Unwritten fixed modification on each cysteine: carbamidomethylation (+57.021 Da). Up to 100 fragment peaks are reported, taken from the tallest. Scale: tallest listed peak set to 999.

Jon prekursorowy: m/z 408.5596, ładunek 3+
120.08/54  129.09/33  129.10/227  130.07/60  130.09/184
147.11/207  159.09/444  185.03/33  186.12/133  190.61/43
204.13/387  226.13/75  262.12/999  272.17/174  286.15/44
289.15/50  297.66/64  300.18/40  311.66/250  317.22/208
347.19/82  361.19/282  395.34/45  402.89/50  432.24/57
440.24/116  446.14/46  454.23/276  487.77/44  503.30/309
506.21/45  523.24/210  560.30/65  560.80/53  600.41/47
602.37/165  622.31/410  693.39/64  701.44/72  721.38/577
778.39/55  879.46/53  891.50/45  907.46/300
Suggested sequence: HRNDVVWIGK (prob. 99%)
Monoisotopic mass: 1222.6571 Da; Precursor error: -0.1 ppm; Backbone bonds with an ion: 6 of 9; Protein match: CDP-diacylglycerol--glycerol-3-phosphate 3-phosphatidyltransferase (pgsA, A0A0D8FYW2); Location: 127-136; Taxon: Ferrimicrobium acidiphilum; Observed mass: 1222.657 Da
Assignments: y1-H2O 129.10, y1-NH3 130.09, y1 147.11, W immonium 159.09, y2-H2O 186.12, y2 204.13, b4 2+ 262.12, int(VW) 286.15, b5 2+ 311.66, y3 317.22, b6 2+ 361.19, prec-NH3 3+ 402.89, b7 2+ 454.23, y4 503.30, b4-NH3 506.21, b4 523.24, y5 602.37, b5 622.31, y6 701.44, b6 721.38, a7 879.46, b7 907.46

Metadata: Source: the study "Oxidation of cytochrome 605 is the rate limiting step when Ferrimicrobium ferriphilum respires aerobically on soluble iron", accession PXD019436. The material is from Ferrimicrobium acidiphilum DSM 19497. The protein sample was treated with trypsin for digestion. Run on Orbitrap Fusion, fragmented with HCD.